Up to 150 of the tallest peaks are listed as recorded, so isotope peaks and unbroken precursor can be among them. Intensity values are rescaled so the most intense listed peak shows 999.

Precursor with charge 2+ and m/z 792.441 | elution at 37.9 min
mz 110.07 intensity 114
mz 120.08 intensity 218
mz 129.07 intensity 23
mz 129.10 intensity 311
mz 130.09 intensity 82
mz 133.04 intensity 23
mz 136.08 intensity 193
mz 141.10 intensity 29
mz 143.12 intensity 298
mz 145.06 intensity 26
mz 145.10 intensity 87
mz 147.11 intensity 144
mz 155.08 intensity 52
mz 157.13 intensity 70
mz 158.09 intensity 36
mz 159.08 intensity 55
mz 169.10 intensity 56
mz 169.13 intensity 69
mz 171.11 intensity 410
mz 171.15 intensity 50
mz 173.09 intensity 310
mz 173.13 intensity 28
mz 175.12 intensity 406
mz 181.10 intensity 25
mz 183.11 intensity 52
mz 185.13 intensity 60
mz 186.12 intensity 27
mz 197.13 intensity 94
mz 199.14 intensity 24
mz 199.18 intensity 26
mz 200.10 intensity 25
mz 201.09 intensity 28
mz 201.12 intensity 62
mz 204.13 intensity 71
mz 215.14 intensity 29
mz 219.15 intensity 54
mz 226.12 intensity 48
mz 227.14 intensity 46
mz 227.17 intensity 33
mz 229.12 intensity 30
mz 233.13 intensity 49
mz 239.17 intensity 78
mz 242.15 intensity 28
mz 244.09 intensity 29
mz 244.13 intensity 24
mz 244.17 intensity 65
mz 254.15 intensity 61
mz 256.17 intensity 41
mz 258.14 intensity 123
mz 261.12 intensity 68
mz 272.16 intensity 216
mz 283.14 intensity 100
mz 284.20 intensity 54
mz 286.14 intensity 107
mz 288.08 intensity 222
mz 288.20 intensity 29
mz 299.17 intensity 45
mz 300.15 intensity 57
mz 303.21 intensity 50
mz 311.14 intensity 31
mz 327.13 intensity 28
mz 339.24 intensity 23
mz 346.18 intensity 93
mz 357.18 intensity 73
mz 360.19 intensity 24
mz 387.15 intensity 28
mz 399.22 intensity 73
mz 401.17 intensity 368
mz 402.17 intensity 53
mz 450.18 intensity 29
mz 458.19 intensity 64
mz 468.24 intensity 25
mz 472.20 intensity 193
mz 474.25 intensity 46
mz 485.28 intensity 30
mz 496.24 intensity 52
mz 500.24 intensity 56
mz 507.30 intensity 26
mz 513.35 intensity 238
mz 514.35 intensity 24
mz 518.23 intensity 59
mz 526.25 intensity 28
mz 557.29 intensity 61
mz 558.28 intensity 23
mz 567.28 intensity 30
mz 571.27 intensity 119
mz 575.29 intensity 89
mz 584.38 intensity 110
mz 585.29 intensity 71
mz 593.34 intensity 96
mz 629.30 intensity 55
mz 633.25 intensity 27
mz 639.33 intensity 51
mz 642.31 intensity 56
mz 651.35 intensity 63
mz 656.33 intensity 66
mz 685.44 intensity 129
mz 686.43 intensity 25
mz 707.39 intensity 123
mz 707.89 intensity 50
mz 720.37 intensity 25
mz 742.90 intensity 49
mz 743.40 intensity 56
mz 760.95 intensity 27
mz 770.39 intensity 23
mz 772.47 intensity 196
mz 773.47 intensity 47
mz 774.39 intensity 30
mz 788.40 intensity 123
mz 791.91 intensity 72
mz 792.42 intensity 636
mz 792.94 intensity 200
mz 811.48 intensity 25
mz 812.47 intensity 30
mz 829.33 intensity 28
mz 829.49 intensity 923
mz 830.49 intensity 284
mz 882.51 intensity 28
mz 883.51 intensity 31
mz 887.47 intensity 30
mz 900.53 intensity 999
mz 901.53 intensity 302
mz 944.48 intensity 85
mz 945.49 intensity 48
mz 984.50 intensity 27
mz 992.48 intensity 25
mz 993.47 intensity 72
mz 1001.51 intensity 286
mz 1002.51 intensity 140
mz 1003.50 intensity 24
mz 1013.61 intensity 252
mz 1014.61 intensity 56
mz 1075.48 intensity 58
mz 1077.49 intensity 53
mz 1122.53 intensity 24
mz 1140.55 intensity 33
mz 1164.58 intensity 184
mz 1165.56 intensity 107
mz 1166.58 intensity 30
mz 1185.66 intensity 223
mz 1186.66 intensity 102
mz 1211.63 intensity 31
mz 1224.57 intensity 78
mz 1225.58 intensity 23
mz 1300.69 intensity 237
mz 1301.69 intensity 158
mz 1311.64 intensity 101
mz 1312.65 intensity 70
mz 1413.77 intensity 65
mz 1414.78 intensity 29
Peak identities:
175.12,y_1 +R
303.21,y_2 +K
513.35,y_4 +PL
584.38,y_5 +A
685.44,y_6 +T
772.47,y_7 +S
829.49,y_8 +G
900.53,y_9 +A
1013.61,y_10 +L
507.30,y_10^2
1185.66,y_11 +D[+57.0215]
593.34,y_11^2
1300.69,y_12 +D
1413.77,y_13 +L
707.39,y_13^2
742.90,y_14^2 +A
171.11,b_2 +VA
284.20,b_3 +L
399.22,b_4 +D
571.27,b_5 +D[+57.0215]
158.09,y_1-NH3
811.48,y_8-H2O
812.47,y_8-NH3
882.51,y_9-H2O
883.51,y_9-NH3
143.12,a_2
129.07,int(AG)
141.10,int(AP-CO)
145.06,int(GS)
145.10,int(TA-CO)
155.08,int(TA-H2O)
157.13,int(AL-CO)
169.10,int(AP)
173.09,int(TA)
185.13,int(AL)
201.12,int(LD-CO)
229.12,int(LD)
242.15,int(LAG)
258.14,int(D[+57.0215]L-CO)
286.14,int(D[+57.0215]L)
288.08,int(DD[+57.0215])
300.15,int(ALD)
339.24,int(PLK)
357.18,int(D[+57.0215]LA)
401.17,int(LDD[+57.0215])
472.20,int(ALDD[+57.0215])
402.17,int(LDD[+57.0215]) iso1
514.35,y_4 iso1
707.89,y_13^2 iso1
743.40,y_14^2 iso1
773.47,y_7 iso1
830.49,y_8 iso1
901.53,y_9 iso1
1014.61,y_10 iso1
1186.66,y_11 iso1
1301.69,y_12 iso1
1414.78,y_13 iso1
Possible peptides: {"VALDD[+57.0215]LAGSTAPLKR": "90%"}
Modifications: carbamidomethylation on D5; Monoisotopic mass: 1582.8679 Da; Bond coverage: 13 of 14; Protein match: Uncharacterized protein (PTTT1_LOCUS52891, A0A8J9XAA0); Residues: 8-22; Observed mass: 1582.867 Da

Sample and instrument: Sample origin: Phaeodactylum tricornutum. Experimental condition: material: cells. The proteins were cleaved with trypsin. The instrument in this experiment was Q Exactive Plus.